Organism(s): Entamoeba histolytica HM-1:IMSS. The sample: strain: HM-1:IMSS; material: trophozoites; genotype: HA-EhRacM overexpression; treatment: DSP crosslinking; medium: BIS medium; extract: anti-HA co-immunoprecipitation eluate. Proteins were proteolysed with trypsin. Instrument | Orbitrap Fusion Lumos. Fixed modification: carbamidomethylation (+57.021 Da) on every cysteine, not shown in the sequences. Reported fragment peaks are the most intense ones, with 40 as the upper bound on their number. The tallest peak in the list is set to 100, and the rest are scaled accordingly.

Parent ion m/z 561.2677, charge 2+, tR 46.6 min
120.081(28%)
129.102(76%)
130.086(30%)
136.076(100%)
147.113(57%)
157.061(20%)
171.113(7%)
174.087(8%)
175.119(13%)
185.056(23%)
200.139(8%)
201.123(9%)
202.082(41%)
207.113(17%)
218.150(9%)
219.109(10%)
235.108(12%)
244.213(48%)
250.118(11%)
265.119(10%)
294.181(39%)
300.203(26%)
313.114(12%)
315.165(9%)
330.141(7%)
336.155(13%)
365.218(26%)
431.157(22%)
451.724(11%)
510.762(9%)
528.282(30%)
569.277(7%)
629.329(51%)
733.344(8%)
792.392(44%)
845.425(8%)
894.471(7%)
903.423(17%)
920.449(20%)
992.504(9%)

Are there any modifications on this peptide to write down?
No.

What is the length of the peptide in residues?
Its length is 9 residues.

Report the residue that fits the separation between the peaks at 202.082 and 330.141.
That is a gap of 128.059, so it matches glutamine (Q) (residue mass 128.059).

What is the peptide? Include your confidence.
{"SNQYTYAFK": "99%"}

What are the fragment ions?
147.113	y1
294.181	y2
365.218	y3
528.282	y4
629.329	y5
315.165	y5(2+)
792.392	y6
920.449	y7
202.082	b2
330.141	b3
129.102	y1-H2O
130.086	y1-NH3
903.423	y7-NH3
451.724	y7-H2O(2+)
185.056	b2-NH3
313.114	b3-NH3
174.087	a2
207.113	internal YA-CO
235.108	internal YA
265.119	internal YT
336.155	internal TYA
120.081	immonium F
136.076	immonium Y